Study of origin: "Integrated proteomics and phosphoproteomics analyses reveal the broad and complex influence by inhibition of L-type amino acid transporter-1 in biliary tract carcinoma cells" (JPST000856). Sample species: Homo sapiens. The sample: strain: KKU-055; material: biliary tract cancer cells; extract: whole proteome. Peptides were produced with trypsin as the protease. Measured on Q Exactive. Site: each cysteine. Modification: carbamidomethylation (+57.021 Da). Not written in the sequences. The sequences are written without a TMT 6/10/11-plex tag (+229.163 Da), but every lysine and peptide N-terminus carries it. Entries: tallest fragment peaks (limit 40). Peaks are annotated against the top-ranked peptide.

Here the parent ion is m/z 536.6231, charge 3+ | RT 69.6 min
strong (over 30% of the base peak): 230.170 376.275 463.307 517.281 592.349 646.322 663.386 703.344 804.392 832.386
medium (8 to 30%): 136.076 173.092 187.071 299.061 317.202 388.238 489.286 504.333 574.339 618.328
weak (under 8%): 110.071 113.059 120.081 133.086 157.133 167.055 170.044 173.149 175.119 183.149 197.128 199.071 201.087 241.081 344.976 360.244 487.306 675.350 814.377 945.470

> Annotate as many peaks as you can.
* 173.092 = internal AE-CO
* 187.071 = internal EG
* 201.087 = internal AE
* 230.170 = cleaved tag
* 317.202 = b1
* 360.244 = a2
* 376.275 = y1
* 388.238 = b2
* 463.307 = y2
* 489.286 = a3
* 517.281 = b3
* 574.339 = y3-H2O
* 592.349 = y3
* 618.328 = a4
* 646.322 = b4
* 663.386 = y4
* 675.350 = a5
* 703.344 = b5
* 804.392 = a6
* 814.377 = b6-H2O
* 832.386 = b6
* 945.470 = b7

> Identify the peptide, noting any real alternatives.
SAEEGELAESK
How sure: 99%

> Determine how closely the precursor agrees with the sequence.
Calculated m/z: 536.6225; error: +1.2 ppm.

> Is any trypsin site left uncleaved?
The peptide contains none.